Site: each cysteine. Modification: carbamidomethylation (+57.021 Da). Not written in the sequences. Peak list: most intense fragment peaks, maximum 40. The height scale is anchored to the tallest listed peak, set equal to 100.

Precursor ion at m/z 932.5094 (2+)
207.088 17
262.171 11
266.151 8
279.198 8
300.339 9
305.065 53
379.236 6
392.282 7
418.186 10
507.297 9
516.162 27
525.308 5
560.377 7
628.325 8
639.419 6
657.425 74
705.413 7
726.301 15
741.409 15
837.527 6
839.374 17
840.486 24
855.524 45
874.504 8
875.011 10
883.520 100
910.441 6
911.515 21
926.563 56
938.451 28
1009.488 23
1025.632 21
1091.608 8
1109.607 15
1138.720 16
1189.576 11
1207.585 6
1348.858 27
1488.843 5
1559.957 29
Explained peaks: 279.20: y2, 392.28: y3, 560.38: y5, 657.43: y6, 855.52: y8, 926.56: y9, 1025.63: y10, 1138.72: y11, 1348.86: y13, 1559.96: y15, 305.07: b2, 516.16: b4, 726.30: b6, 839.37: b7, 938.45: b8, 1009.49: b9, 1207.59: b11, 262.17: y2-NH3, 837.53: y8-H2O, 207.09: b2-H3PO4, 418.19: b4-H3PO4, 628.33: b6-H3PO4, 741.41: b7-H3PO4, 840.49: b8-H3PO4, 911.52: b9-H3PO4, 1109.61: b11-H3PO4, 1189.58: b11-H2O, 883.52: parent-H3PO4^2+, 266.15: internal PPA, 379.24: internal PPAL, 507.30: internal PPALQ
Ranked matches:
1. HS[+79.9663]PNPLLVAPTPPALQK[+4.0251]	firm, 99%
Mass error: +4.6 ppm
Intensity explained: 92%
Cleavages seen: 10 of 16
Species: Homo sapiens
Neutral mass: 1863.004 Da

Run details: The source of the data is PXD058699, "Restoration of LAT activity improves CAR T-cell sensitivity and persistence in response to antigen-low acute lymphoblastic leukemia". The sample was taken from Homo sapiens. Experimental condition: strain: Jurkat (CD22BBz CAR clone) co-incubated with NALM6; material: cells; time: 15 min co-incubation; extract: phosphopeptides (TiO2 and Fe-NTA enrichment); fraction: high pH fraction 11. Digest: trypsin. How were the spectra acquired? On Q Exactive HF-X, using HCD.